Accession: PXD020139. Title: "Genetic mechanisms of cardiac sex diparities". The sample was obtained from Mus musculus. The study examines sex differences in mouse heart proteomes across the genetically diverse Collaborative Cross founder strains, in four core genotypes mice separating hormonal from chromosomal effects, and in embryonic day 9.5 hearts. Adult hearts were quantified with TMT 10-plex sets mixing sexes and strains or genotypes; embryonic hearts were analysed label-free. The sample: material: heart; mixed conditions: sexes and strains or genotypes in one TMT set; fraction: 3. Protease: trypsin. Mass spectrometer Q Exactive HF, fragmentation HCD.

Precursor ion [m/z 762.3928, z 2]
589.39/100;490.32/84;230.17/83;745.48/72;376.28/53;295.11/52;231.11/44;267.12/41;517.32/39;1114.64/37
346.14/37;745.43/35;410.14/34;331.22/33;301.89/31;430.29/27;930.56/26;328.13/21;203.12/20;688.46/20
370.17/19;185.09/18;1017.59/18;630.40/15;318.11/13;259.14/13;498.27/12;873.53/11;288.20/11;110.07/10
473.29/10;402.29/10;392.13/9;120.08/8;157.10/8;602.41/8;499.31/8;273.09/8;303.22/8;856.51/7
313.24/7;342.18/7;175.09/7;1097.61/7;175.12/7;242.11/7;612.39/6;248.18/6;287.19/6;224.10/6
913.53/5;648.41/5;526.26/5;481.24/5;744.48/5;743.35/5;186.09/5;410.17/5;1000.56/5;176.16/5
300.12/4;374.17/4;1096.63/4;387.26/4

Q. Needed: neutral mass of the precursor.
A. From (m/z − 1.00728) × 2 we get 1522.771 Da.

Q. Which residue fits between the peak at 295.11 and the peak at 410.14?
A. The step is 115.03; aspartate (D) has residue mass 115.03 and matches it.

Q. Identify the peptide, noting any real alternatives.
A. M[+15.9949]FDPSGQGVVNK[+229.1629] - very high

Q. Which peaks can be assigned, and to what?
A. 120.08 imm F, 157.10 internal-GV, 185.09 internal-PS, 186.09 internal-GQ, 224.10 internal-PSG-H2O, 230.17 tag ion, 231.11 b2-CH4SO, 242.11 internal-PSG, 267.12 a2, 295.11 b2, 300.12 internal-DPS, 342.18 internal-GQGV, 346.14 b3-CH4SO, 370.17 internal-PSGQ, 376.28 y1, 392.13 b3-H2O, 410.14 b3, 473.29 y2-NH3, 490.32 y2, 526.26 internal-PSGQGV, 589.39 y3, 688.46 y4, 745.48 y5, 856.51 y6-NH3, 873.53 y6, 913.53 y7-NH3, 930.56 y7, 1000.56 y8-NH3, 1017.59 y8, 1096.63 y9-H2O, 1097.61 y9-NH3, 1114.64 y9

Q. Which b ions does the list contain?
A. b2 and b3.